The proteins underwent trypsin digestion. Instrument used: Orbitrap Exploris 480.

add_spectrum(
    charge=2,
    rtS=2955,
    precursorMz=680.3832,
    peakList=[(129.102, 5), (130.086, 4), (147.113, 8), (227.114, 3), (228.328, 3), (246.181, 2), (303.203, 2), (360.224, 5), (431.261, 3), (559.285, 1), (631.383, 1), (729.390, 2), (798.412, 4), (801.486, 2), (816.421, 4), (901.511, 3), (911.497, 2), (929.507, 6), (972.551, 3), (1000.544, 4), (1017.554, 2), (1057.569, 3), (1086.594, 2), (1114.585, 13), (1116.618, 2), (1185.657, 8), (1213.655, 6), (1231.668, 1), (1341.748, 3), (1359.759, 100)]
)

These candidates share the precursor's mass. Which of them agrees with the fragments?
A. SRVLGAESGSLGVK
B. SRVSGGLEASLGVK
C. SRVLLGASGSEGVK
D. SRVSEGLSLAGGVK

Candidate D. In terms of matched b and y ions, the counts are 8 for A, 8 for B, 8 for C and 17 for D.

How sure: very high, 99%
Assigned peaks: 129.10: y1-H2O | 130.09: y1-NH3 | 147.11: y1 | 227.11: b2-NH3 | 246.18: y2 | 303.20: y3 | 360.22: y4 | 431.26: y5 | 559.29: b5 | 631.38: y7 | 729.39: b7 | 798.41: b8-H2O | 801.49: y9 | 816.42: b8 | 901.51: a9 | 911.50: b9-H2O | 929.51: b9 | 972.55: a10 | 1000.54: b10 | 1017.55: y11 | 1057.57: b11 | 1086.59: a12 | 1114.59: b12 | 1116.62: y12 | 1185.66: a13 | 1213.66: b13 | 1359.76: precursor